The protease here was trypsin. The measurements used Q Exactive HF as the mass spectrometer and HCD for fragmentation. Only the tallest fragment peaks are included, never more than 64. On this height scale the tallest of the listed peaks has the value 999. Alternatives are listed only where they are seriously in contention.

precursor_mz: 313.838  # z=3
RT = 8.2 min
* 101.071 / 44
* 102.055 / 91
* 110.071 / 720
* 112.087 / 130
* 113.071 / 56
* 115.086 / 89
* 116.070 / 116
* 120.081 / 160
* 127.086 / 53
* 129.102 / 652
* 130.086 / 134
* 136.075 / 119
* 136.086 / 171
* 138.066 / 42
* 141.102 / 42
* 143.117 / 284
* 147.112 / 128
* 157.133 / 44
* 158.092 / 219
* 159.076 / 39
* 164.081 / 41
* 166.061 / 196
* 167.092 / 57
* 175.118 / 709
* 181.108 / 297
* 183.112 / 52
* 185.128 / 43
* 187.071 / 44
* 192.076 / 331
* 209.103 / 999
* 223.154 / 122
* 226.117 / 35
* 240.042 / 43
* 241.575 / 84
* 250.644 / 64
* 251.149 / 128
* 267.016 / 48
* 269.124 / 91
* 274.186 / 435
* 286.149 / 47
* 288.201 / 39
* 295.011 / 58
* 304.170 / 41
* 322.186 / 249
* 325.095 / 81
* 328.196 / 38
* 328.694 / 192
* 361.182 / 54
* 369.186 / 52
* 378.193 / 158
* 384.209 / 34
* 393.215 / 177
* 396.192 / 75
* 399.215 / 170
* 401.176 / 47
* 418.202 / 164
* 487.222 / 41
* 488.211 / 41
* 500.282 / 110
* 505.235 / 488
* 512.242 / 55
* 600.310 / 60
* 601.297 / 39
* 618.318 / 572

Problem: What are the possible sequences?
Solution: IAHLSGGER
Assignment confidence: confident, 99%

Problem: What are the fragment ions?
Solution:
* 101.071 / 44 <?>
* 102.055 / 91 <immonium E>
* 110.071 / 720 <immonium H>
* 112.087 / 130 <immonium R-NH3>
* 113.071 / 56 <?>
* 115.086 / 89 <?>
* 116.070 / 116 <?>
* 120.081 / 160 <?>
* 127.086 / 53 <?>
* 129.102 / 652 <?>
* 130.086 / 134 <?>
* 136.075 / 119 <?>
* 136.086 / 171 <?>
* 138.066 / 42 <?>
* 141.102 / 42 <?>
* 143.117 / 284 <?>
* 147.112 / 128 <?>
* 157.133 / 44 <a2>
* 158.092 / 219 <y1-NH3>
* 159.076 / 39 <?>
* 164.081 / 41 <?>
* 166.061 / 196 <?>
* 167.092 / 57 <?>
* 175.118 / 709 <y1>
* 181.108 / 297 <?>
* 183.112 / 52 <?>
* 185.128 / 43 <b2>
* 187.071 / 44 <?>
* 192.076 / 331 <?>
* 209.103 / 999 <?>
* 223.154 / 122 <?>
* 226.117 / 35 <?>
* 240.042 / 43 <?>
* 241.575 / 84 <?>
* 250.644 / 64 <?>
* 251.149 / 128 <?>
* 267.016 / 48 <?>
* 269.124 / 91 <?>
* 274.186 / 435 <?>
* 286.149 / 47 <y2-H2O>
* 288.201 / 39 <?>
* 295.011 / 58 <?>
* 304.170 / 41 <?>
* 322.186 / 249 <b3>
* 325.095 / 81 <?>
* 328.196 / 38 <?>
* 328.694 / 192 <?>
* 361.182 / 54 <y3>
* 369.186 / 52 <y7-H2O 2+>
* 378.193 / 158 <y7 2+>
* 384.209 / 34 <?>
* 393.215 / 177 <?>
* 396.192 / 75 <?>
* 399.215 / 170 <?>
* 401.176 / 47 <y4-NH3>
* 418.202 / 164 <y4>
* 487.222 / 41 <y5-H2O>
* 488.211 / 41 <y5-NH3>
* 500.282 / 110 <?>
* 505.235 / 488 <y5>
* 512.242 / 55 <?>
* 600.310 / 60 <y6-H2O>
* 601.297 / 39 <y6-NH3>
* 618.318 / 572 <y6>